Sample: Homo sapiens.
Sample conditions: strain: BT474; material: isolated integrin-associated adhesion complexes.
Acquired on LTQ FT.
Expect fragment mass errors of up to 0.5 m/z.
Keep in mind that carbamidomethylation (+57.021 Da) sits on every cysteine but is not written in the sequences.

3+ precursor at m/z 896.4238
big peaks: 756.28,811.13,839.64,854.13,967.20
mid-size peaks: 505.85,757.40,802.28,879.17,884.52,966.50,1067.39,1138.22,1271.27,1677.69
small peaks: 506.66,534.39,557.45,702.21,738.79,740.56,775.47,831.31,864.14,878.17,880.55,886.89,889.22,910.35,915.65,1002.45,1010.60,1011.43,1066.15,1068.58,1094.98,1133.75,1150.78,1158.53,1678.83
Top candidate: unidentified
Precursor neutral mass: 2686.250 Da